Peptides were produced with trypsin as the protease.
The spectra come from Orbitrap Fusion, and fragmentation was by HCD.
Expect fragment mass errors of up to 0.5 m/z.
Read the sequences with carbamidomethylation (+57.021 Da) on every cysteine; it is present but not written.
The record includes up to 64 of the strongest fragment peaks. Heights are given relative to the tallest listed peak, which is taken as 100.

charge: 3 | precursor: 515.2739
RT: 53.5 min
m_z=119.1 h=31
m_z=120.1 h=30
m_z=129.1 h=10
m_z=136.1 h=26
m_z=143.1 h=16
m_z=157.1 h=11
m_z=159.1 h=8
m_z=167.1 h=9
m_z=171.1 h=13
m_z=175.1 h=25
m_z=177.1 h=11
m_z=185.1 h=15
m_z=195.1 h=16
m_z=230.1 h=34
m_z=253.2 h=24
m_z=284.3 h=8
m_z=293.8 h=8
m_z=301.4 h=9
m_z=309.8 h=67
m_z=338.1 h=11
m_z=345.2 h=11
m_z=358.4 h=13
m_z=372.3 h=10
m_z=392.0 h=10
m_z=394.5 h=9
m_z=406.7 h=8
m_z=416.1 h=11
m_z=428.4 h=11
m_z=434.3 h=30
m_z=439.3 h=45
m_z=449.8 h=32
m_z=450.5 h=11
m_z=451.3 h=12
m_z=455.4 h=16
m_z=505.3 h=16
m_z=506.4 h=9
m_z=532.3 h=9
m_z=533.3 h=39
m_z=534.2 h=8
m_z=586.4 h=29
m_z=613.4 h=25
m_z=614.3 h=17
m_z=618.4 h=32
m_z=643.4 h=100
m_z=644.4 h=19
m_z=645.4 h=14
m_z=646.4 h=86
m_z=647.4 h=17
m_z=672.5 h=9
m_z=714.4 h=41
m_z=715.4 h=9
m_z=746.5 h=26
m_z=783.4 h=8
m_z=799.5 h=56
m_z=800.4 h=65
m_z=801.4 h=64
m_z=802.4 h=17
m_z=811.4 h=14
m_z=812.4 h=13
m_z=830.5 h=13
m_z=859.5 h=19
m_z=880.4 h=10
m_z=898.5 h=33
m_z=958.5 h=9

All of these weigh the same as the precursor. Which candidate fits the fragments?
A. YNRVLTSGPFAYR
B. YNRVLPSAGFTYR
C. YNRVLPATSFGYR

B, i.e. YNRVLPSAGFTYR.

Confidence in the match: 0.99
Fragment ions: 643.4 is y5 | 646.4 is b5 | 439.3 is y3 | 714.4 is y6 | 533.3 is b4 | 898.5 is y8 | 449.8 is y8++ | 618.4 is a5 | 120.1 is imm(F) | 434.3 is b3 | 586.4 is y4 | 136.1 is imm(Y) | 175.1 is y1 | 644.4 is y5 isotope | 647.4 is b5 isotope | 505.3 is a4 | 830.5 is b7 | 451.3 is b8++ | 338.1 is y2 | 372.3 is b6++ | 958.5 is b9 | 715.4 is y6 isotope | 293.8 is y4++ | 783.4 is y7-H2O | 406.7 is b7-H2O++ | 534.2 is b4 isotope